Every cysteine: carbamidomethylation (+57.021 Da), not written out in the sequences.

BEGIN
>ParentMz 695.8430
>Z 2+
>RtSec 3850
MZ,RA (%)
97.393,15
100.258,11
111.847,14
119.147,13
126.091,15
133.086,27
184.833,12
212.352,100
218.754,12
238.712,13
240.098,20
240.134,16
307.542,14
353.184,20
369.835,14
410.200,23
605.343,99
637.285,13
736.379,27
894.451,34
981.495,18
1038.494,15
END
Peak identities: y4+ (605.343), y5+ (736.379), y7+ (894.451), y8+ (981.495), y9+ (1038.494), b2+ (240.098), b3+ (353.184), b4+ (410.200), b7-H2O+ (637.285), imm(K(ac)-NH3) (126.091)
Putative IDs:
- (pyro)-QQIGSSAMPYK(ac)R [near certain, 99%]
PTMs: cyclisation to pyroglutamate on the N-terminus and acetylation on K11
Precursor error: +0.3 ppm
Matched intensity: 52%
Cleavages seen: 6 of 11
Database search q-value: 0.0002
Measured neutral mass: 1389.671 Da
Residues whose order the peaks leave open: Q1-Q2, S6-A7, P9-R12

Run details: Sample from Mus musculus. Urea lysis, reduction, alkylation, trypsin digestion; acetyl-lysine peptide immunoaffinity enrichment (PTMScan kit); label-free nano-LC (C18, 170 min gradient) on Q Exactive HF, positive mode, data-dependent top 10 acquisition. Conditions of this sample: strain: 3T3-L1; material: differentiating adipocyte cells; extract: acetyl-lysine peptide immunoaffinity enrichment. Peptides were produced with trypsin as the protease. Instrument used: Q Exactive HF.